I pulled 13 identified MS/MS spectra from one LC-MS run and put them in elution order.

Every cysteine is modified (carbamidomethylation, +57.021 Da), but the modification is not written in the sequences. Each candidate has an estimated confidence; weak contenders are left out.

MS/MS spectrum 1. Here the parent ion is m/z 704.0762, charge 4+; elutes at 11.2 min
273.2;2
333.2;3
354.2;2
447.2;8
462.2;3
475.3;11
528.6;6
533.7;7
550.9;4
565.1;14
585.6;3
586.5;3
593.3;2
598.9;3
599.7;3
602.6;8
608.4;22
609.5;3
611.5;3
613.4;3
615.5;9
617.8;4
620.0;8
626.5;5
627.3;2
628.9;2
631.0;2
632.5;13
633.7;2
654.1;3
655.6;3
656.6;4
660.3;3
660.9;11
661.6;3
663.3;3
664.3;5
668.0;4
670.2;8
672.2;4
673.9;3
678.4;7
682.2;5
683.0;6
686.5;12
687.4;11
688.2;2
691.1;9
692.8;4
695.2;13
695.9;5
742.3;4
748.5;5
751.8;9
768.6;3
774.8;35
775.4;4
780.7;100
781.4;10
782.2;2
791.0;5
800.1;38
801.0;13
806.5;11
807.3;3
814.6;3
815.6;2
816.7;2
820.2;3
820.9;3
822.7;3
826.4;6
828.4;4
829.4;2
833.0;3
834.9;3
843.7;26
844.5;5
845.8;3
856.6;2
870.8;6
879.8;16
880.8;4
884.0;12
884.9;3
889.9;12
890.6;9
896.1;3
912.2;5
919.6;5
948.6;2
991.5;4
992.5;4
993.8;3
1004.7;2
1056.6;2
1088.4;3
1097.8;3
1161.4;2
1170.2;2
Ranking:
  SSYHPGGAAYHSPPGYQHISKEEADK (confidence 0.99)
Explained intensity: 50%
From protein: Chaperone protein DNAJ, putative (Tb11.03.0110, Q387E9)
Taxon: Trypanosoma brucei
Assigned peaks: 333.2 y3 | 462.2 y4 | 475.3 b4 | 565.1 b11²⁺ | 608.4 b12²⁺ or y16³⁺ | 632.5 b18³⁺ | 670.2 b19³⁺ | 686.5 b7 or y18³⁺ | 751.8 y13²⁺ | 774.8 y22-H2O³⁺ or y22-NH3³⁺ | 780.7 y22³⁺ | 800.1 y14²⁺ | 806.5 y7 | 807.3 y7 isotope | 828.4 b9 | 829.4 b9 isotope | 843.7 y15²⁺ | 879.8 b17²⁺ | 889.9 b25³⁺ | 919.6 y8 | 991.5 b10 | 1056.6 y9

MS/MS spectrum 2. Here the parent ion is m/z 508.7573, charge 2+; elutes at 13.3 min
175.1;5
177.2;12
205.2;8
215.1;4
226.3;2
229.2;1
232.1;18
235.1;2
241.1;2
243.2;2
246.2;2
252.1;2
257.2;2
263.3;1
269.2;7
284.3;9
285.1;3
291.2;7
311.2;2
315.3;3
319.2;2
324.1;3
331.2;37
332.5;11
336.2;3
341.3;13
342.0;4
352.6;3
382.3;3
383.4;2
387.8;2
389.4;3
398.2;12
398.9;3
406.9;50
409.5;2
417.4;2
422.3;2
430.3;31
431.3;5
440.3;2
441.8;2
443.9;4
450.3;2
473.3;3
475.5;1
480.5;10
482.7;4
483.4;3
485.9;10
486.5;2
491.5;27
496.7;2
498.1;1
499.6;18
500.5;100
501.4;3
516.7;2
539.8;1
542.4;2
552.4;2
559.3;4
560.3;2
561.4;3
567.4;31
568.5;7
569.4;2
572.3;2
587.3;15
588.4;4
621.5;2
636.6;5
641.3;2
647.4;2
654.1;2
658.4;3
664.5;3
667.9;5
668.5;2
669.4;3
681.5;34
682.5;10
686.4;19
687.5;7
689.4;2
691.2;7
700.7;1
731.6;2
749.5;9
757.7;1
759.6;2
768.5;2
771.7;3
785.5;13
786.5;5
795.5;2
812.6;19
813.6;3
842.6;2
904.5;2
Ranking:
  GFMNHVVGR (confidence 0.99)
Explained intensity: 54%
From protein: Uncharacterized protein (30M24.380, Q586P5)
Taxon: Trypanosoma brucei
Assigned peaks: 175.1 y1 | 177.2 a2 | 205.2 b2 | 232.1 y2 | 284.3 y5²⁺ | 331.2 y3 | 336.2 b3 | 341.3 y6²⁺ | 406.9 y7²⁺ | 430.3 y4 | 431.3 y4 isotope | 450.3 b4 | 480.5 y8²⁺ | 499.6 p-H2O²⁺ | 567.4 y5 | 568.5 y5 isotope | 587.3 b5 | 588.4 b5 isotope | 658.4 a6 | 669.4 b6-NH3 | 681.5 y6 | 682.5 y6 isotope | 686.4 b6 | 687.5 b6 isotope | 785.5 b7 | 786.5 b7 isotope | 812.6 y7 | 813.6 y7 isotope

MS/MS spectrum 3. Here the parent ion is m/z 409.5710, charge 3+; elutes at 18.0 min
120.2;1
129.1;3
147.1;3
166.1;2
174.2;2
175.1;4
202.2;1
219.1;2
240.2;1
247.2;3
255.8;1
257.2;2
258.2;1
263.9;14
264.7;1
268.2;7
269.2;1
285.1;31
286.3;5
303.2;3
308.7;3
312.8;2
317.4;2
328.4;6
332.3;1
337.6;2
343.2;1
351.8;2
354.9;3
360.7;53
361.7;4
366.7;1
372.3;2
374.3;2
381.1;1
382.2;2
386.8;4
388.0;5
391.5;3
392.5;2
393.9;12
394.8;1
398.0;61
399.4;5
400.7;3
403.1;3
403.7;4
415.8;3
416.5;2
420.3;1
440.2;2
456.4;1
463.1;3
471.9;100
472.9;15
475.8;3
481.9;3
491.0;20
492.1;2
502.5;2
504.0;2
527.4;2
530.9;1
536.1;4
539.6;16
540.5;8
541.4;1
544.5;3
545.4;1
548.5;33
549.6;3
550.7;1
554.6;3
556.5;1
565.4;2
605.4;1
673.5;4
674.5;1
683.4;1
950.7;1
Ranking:
  FHLGVEQLKR (confidence 0.99)
Explained intensity: 53%
From protein: Uncharacterized protein (25N14.160, Q586K1)
Taxon: Trypanosoma brucei
Assigned peaks: 175.1 y1 | 257.2 a2 | 263.9 y4-H2O²⁺ | 285.1 b2 | 303.2 y2 | 360.7 y9³⁺ | 386.8 y6²⁺ | 398.0 b3 | 471.9 y8²⁺ | 544.5 y4 | 545.4 y4 isotope | 673.5 y5 | 674.5 y5 isotope

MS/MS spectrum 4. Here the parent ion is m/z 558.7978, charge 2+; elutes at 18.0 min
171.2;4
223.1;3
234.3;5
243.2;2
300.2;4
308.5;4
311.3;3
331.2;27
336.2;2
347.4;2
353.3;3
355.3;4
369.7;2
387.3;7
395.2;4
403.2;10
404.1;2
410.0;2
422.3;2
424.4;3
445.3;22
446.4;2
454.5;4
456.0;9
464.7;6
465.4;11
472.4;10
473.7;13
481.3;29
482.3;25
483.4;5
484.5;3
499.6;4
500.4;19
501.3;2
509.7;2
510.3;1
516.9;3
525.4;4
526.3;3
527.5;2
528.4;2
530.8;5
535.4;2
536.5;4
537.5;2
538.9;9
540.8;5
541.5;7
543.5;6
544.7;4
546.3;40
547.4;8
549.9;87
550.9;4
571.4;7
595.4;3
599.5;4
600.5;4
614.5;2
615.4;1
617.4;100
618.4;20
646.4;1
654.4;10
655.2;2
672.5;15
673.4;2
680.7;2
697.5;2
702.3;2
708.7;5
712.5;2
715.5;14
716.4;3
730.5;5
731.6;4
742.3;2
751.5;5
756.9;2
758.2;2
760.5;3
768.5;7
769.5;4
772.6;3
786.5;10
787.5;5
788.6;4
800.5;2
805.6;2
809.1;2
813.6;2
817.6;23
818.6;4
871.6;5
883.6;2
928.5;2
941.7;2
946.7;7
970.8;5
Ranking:
  GLESLATNPSK (confidence 0.99)
Explained intensity: 61%
From protein: Large ribosomal subunit protein uL15/eL18 domain-containing protein (Tb05.6E7.1030, Q57U68)
Taxon: Trypanosoma brucei
Assigned peaks: 171.2 b2 | 234.3 y2 | 300.2 b3 | 331.2 y3 | 387.3 b4 | 445.3 y4 | 446.4 y4 isotope | 472.4 a5 | 473.7 y9²⁺ | 500.4 b5 | 501.3 b5 isotope | 546.3 y5 | 547.4 y5 isotope | 549.9 p-H2O²⁺ | 571.4 b6 | 599.5 y6-H2O | 617.4 y6 | 618.4 y6 isotope | 654.4 b7-H2O | 672.5 b7 | 673.4 b7 isotope | 712.5 y7-H2O | 730.5 y7 | 768.5 b8-H2O | 786.5 b8 | 787.5 b8 isotope | 800.5 y8-NH3 | 817.6 y8 | 818.6 y8 isotope | 883.6 b9

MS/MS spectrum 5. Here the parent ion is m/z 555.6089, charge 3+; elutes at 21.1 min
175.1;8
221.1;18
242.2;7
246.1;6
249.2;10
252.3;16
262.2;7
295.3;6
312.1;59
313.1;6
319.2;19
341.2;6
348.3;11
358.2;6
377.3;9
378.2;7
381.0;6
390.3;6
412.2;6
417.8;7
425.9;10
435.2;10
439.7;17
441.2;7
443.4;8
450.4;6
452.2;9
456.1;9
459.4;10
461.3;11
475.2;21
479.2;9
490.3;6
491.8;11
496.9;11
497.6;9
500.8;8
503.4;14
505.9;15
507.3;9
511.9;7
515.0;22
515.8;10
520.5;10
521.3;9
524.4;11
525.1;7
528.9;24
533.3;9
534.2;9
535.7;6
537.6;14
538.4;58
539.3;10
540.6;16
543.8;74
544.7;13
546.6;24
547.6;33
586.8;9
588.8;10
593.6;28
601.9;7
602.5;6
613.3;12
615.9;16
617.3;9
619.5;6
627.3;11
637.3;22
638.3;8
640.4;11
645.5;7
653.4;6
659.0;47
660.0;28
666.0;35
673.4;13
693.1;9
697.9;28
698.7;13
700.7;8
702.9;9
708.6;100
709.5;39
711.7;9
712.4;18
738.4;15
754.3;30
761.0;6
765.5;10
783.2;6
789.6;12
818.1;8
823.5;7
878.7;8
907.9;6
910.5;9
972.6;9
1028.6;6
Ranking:
  GTLASHSTSSVFLDDK (confidence 0.90)
Explained intensity: 9%
From protein: Uncharacterized protein (Tb03.25B21.124, Q57XJ6)
Taxon: Trypanosoma brucei
Assigned peaks: 262.2 y2 | 377.3 y3 | 490.3 y4 | 515.0 b11²⁺ | 637.3 y5 | 638.3 y5 isotope | 754.3 y14²⁺ | 823.5 y7 | 910.5 y8 | 1028.6 b11

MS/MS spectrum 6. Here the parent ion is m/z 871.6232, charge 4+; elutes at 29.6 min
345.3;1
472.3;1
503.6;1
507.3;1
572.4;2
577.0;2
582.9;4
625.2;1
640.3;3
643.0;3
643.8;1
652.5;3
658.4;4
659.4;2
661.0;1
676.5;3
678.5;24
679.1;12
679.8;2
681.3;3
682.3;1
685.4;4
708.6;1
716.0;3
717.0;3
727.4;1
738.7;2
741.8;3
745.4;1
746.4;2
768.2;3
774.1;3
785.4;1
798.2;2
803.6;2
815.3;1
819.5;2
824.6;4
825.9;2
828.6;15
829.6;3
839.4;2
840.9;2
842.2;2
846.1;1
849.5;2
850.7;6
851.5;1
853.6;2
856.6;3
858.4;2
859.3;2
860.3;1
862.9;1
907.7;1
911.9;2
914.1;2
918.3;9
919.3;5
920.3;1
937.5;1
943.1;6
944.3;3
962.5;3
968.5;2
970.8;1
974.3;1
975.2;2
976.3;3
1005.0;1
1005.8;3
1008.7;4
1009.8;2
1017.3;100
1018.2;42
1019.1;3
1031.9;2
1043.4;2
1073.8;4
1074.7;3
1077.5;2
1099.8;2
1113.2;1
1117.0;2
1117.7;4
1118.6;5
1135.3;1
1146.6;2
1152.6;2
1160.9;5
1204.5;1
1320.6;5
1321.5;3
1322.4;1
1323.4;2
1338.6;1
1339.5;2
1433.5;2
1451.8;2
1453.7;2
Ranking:
  MGPADSVSGCDSSSLPNNCGNYHLVTKDDEEK (confidence 0.99)
Explained intensity: 33%
From protein: TRUD domain-containing protein (Tb11.02.3800, Q385G9)
Taxon: Trypanosoma brucei
Assigned peaks: 658.4 b7 | 659.4 b7 isotope | 678.5 y17³⁺ | 962.5 b10 | 1017.3 y17²⁺ | 1077.5 b11 | 1117.0 y19²⁺

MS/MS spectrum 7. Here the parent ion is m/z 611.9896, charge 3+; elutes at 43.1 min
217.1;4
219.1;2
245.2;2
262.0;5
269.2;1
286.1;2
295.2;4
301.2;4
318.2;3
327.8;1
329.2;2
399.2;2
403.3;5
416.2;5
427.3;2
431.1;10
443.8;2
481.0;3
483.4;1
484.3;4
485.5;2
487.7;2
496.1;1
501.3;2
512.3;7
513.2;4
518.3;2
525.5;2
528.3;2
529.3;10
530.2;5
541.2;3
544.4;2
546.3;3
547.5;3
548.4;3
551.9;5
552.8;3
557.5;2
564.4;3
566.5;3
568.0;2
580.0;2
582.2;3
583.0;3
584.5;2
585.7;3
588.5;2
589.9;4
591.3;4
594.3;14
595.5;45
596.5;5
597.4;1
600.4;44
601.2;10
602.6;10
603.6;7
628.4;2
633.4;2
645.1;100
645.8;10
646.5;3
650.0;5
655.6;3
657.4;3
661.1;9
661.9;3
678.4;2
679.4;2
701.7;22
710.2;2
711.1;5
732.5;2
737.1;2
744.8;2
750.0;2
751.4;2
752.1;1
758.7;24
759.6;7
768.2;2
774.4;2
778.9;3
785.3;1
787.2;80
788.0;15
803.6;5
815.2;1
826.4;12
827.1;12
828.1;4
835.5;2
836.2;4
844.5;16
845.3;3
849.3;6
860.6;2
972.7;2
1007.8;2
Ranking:
  FNGNIVSSELSAAVNRR (confidence 0.99)
Explained intensity: 44%
From protein: Mitochondrial SSU ribosomal protein (Tb11.02.0130, Q386Q7)
Taxon: Trypanosoma brucei
Assigned peaks: 262.0 b2 | 443.8 y8²⁺ | 529.3 b5-NH3 | 530.2 b5-NH3 isotope | 546.3 b5 | 595.5 y11²⁺ | 645.1 y12²⁺ | 701.7 y13²⁺ | 732.5 b7 | 758.7 y14²⁺ | 787.2 y15²⁺

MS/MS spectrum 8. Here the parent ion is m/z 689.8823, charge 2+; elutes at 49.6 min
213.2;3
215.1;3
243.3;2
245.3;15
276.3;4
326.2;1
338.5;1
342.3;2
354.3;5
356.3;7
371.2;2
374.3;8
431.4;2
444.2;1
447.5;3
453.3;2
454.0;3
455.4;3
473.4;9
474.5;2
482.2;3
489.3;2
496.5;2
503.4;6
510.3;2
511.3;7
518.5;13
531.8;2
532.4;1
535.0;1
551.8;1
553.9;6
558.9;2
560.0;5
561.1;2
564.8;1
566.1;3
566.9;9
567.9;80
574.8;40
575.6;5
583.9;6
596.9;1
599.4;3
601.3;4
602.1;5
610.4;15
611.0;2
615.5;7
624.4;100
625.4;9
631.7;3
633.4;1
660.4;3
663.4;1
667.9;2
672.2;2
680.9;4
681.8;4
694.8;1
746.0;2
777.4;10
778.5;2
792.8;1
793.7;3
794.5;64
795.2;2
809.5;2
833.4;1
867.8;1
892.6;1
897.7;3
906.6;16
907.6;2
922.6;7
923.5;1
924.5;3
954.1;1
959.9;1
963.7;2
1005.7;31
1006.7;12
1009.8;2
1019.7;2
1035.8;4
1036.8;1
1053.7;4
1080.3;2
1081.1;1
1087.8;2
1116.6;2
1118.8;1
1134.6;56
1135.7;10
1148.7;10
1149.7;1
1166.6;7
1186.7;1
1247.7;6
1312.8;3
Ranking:
  VLLEGHGAEVELL (confidence 0.99)
Explained intensity: 62%
From protein: Ribosomal protein L7/L12, putative (Tb04.3M17.700, Q584I9)
Taxon: Trypanosoma brucei
Assigned peaks: 213.2 b2 | 245.3 y2 | 356.3 y3-H2O | 374.3 y3 | 473.4 y4 | 474.5 y4 isotope | 518.5 y10-H2O²⁺ | 567.9 b11²⁺ | 574.8 y11-H2O²⁺ | 583.9 y11²⁺ | 624.4 b12²⁺ | 680.9 p-H2O²⁺ | 777.4 b8 | 778.5 b8 isotope | 906.6 b9 | 907.6 b9 isotope | 924.5 y9 | 1005.7 b10 | 1006.7 b10 isotope | 1053.7 y10 | 1134.6 b11 | 1135.7 b11 isotope | 1148.7 y11-H2O | 1149.7 y11-H2O isotope | 1166.6 y11 | 1247.7 b12

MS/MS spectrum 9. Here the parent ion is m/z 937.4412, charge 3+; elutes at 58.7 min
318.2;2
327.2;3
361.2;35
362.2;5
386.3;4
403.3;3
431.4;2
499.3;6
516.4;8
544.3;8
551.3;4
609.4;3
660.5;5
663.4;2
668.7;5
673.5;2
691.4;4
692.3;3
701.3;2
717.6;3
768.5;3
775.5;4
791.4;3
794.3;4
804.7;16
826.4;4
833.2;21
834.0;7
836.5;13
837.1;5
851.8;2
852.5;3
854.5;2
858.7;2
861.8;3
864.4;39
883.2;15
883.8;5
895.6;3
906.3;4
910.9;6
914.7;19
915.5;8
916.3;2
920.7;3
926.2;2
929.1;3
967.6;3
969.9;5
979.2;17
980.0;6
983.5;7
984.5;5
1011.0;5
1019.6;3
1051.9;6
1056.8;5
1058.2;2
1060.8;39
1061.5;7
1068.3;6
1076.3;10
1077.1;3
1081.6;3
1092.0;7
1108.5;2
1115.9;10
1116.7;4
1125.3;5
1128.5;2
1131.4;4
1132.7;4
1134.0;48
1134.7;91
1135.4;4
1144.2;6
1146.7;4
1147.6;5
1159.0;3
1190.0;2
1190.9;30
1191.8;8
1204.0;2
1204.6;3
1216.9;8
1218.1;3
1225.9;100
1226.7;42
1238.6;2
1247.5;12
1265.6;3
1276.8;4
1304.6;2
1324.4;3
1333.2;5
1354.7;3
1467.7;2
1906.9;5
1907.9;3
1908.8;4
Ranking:
  YGPLLFYEYGPRPEHTDDIADWR (confidence 0.99)
Explained intensity: 54%
From protein: DNA photolyase, putative (Tb11.01.4170, Q382U6)
Taxon: Trypanosoma brucei
Assigned peaks: 318.2 b3 | 361.2 y2 | 362.2 y2 isotope | 431.4 b4 | 544.3 b5 | 660.5 y5 | 691.4 b6 | 775.5 y6 | 804.7 y13²⁺ | 833.2 y14²⁺ or b14-H2O²⁺ | 836.5 b7-H2O | 854.5 b7 | 864.4 y21³⁺ | 883.2 y22³⁺ | 914.7 y15²⁺ | 979.2 y16²⁺ | 983.5 b8 | 984.5 b8 isotope | 1060.8 y17²⁺ | 1076.3 b18²⁺ | 1132.7 b19²⁺ | 1134.0 y18²⁺ | 1146.7 b9 | 1190.9 y19²⁺ | 1216.9 b21-H2O²⁺ | 1225.9 b21²⁺ | 1247.5 y20²⁺ | 1324.4 y22²⁺ | 1354.7 y11

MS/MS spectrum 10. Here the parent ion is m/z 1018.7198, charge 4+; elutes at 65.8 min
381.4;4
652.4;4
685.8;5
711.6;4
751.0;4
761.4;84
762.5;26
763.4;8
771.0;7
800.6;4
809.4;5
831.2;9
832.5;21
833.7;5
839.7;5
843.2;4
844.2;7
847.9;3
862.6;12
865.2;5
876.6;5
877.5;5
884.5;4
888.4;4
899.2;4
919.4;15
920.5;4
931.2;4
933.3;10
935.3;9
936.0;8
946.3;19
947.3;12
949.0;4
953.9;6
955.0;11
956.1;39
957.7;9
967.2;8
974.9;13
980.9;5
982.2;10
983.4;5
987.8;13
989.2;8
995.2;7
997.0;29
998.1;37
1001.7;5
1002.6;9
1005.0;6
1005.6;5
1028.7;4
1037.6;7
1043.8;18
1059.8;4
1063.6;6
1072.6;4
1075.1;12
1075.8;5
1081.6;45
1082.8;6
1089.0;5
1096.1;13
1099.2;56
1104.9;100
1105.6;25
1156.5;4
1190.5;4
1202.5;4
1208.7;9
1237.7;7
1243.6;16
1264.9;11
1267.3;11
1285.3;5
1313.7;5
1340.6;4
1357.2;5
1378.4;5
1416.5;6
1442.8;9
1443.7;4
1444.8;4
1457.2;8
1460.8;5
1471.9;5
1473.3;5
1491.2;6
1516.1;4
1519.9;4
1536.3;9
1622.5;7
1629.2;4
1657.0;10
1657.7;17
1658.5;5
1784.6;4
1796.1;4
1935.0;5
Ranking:
  KFHDLVSNSMPWPPGTAPVSCEEMMLQGLAPGTCGGGR (confidence 0.90)
Explained intensity: 36%
From protein: Ribosomal protein L7/L12, putative (Tb04.3M17.700, Q584I9)
Taxon: Trypanosoma brucei
Assigned peaks: 381.4 y8²⁺ | 761.4 y8 | 762.5 y8 isotope | 809.4 b7-H2O | 832.5 y9 | 833.7 y9 isotope | 933.3 b17²⁺ | 982.2 b18²⁺ | 997.0 y19-H2O²⁺ | 1002.6 y11 | 1028.7 b9 | 1075.1 b20²⁺ | 1104.9 b30³⁺ | 1243.6 y13 | 1267.3 y25²⁺ | 1442.8 b12 | 1443.7 b12 isotope | 1457.2 y28²⁺ | 1471.9 b26²⁺ | 1657.7 y32-H2O²⁺

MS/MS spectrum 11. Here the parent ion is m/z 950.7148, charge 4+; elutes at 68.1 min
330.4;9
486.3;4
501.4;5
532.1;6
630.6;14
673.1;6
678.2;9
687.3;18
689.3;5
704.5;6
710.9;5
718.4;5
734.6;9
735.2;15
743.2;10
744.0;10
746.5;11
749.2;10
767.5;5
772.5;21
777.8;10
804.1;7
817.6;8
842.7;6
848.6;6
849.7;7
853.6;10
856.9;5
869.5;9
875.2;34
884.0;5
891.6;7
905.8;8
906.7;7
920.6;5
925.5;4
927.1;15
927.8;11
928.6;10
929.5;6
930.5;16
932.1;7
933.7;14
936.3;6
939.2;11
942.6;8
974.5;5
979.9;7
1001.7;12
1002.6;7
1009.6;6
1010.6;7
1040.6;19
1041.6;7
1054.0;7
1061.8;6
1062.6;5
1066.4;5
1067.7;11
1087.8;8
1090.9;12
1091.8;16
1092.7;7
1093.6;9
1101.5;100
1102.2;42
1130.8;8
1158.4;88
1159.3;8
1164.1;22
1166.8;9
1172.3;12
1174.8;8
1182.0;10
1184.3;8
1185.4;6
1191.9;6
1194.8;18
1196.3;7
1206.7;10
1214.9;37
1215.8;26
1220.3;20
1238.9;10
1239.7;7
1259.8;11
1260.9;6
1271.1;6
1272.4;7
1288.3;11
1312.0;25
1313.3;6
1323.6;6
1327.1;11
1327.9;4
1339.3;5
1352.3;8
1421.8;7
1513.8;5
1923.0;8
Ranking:
  RFGEVDLLAEELINPSALQQHFGYAHCNVGVCR (confidence 0.90)
Explained intensity: 21%
From protein: Prolyl endopeptidase-like (Tb07.26A24.30, Q57XB0)
Taxon: Trypanosoma brucei
Assigned peaks: 630.6 b11²⁺ | 734.6 y19³⁺ or b13-H2O²⁺ | 772.5 y20³⁺ | 817.6 b7 | 930.5 b8 | 1001.7 b9 or y8 | 1130.8 b10 | 1158.4 y20²⁺ | 1172.3 b21-H2O²⁺ | 1214.9 y21²⁺ | 1259.8 b11 | 1260.9 b11 isotope

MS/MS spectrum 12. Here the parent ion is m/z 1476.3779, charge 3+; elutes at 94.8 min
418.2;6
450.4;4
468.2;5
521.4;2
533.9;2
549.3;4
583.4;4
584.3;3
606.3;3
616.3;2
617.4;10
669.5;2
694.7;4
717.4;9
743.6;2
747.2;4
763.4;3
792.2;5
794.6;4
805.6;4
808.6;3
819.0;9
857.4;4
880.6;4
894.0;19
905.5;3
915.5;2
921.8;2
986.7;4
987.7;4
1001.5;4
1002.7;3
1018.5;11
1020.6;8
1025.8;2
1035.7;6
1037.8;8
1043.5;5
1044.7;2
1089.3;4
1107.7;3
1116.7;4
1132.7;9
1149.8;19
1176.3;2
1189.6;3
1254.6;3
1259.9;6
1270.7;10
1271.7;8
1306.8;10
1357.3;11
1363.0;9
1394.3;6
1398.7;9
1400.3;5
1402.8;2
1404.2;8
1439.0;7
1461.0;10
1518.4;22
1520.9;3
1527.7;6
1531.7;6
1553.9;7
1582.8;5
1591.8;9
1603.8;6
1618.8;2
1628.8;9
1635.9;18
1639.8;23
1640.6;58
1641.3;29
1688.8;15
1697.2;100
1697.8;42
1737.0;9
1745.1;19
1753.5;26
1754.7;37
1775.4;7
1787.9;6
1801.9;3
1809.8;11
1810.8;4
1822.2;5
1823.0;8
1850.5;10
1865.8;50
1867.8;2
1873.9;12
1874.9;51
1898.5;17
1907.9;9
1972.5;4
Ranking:
  NNLPELQLLNPFCSFTIQELSFGEPHMYINYTPTDQR (confidence 0.90)
Explained intensity: 30%
From protein: NADH dehydrogenase subunit NI8M (Tb11.01.8630, Q380Z9)
Taxon: Trypanosoma brucei
Assigned peaks: 418.2 y3 | 616.3 y5 | 717.4 y6 | 880.6 y7 | 905.5 b8-NH3 | 1035.7 b9 | 1107.7 y9 | 1132.7 b10-NH3 | 1149.8 b10 or y19²⁺ | 1270.7 y10 | 1271.7 y10 isotope | 1363.0 y34³⁺ | 1394.3 y23²⁺ | 1553.9 b13 | 1635.9 y13 | 1639.8 y27²⁺ | 1697.2 y28²⁺ | 1753.5 y29²⁺ | 1787.9 b15 | 1809.8 y30²⁺ | 1873.9 y31²⁺

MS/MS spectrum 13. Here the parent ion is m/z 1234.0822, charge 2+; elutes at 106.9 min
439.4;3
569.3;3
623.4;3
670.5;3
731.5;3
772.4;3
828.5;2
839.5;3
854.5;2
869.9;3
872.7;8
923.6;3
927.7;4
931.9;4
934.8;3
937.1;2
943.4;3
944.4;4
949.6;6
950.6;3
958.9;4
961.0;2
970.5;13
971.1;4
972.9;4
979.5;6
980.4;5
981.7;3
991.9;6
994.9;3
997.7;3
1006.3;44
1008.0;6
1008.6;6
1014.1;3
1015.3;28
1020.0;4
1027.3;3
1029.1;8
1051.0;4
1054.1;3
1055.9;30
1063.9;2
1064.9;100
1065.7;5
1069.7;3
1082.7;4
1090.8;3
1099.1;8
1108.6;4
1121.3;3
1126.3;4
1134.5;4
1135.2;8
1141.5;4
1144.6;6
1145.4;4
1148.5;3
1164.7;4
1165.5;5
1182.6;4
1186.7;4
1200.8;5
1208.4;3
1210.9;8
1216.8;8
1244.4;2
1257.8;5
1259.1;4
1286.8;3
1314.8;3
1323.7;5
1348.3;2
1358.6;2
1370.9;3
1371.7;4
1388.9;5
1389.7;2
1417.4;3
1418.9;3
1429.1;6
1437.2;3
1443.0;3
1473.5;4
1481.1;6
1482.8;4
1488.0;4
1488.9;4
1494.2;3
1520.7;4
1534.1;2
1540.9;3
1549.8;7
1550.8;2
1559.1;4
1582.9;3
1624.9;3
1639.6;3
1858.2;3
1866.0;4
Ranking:
  LAAALEEGMEELMVHTMTAVSAY (confidence 0.99)
Explained intensity: 46%
From protein: RESC1/2 CYTH-like domain-containing protein (28H13.250, Q586X1)
Taxon: Trypanosoma brucei
Assigned peaks: 439.4 y4 | 569.3 b6 | 670.5 a7 | 970.5 b18-H2O²⁺ | 1006.3 b19-H2O²⁺ | 1015.3 b10 or b19²⁺ | 1055.9 b20-H2O²⁺ | 1064.9 b20²⁺ | 1099.1 b21-H2O²⁺ | 1144.6 b11 | 1210.9 y11 | 1257.8 b12 | 1323.7 y12 | 1370.9 b13-H2O | 1388.9 b13 | 1389.7 b13 isotope | 1624.9 b15

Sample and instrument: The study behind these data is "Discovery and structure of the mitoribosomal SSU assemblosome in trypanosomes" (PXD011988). The sample analysed here came from Trypanosoma brucei brucei TREU927. The sample: strain: TREU927; material: affinity-purified mitoribosomal small subunit assembly intermediate. The peptides result from digestion with trypsin. Run on LTQ Orbitrap Elite. Expect fragment mass errors of up to 0.5 m/z.